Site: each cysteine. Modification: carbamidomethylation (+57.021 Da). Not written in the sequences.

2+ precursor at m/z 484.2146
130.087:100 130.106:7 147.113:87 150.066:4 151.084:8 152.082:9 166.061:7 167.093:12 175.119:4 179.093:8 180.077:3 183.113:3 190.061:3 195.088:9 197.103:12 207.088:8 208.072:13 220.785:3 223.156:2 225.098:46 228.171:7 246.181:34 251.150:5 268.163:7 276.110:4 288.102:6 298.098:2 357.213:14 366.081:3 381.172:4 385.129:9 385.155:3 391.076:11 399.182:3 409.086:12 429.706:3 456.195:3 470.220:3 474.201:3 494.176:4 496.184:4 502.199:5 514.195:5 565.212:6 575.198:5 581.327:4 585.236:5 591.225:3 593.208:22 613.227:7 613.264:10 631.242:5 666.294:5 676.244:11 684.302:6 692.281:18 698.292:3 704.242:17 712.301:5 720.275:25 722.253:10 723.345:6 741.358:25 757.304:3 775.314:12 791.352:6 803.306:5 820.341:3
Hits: {"SHCIAEVK, carrying an aluminium ion in place of three protons (+23.958 Da) at an undetermined site": "90%"}
Protein: Albumin (ALB, P35747)
Residues: 310-317
Protein's organism: Equus caballus
Precursor neutral mass: 966.415 Da
Peak labels: y1-NH3 (130.087), y1 (147.113), a2 (197.103), b2-H2O (207.088), b2 (225.098), y2-H2O (228.171), y2 (246.181), internal HC (298.098), y3-H2O (381.172), b3 (385.129), y3 (399.182), y4 (470.220), b6-H2O (704.242), b6 (722.253), b7-H2O (803.306)

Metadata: Species sampled: Equus caballus. The sample: material: synovial fluid; health: osteoarthritis; extract: ProteoMiner low-abundance protein enrichment, on-bead tryptic digest. Enzyme used for proteolysis: trypsin. Spectra were acquired on Q Exactive.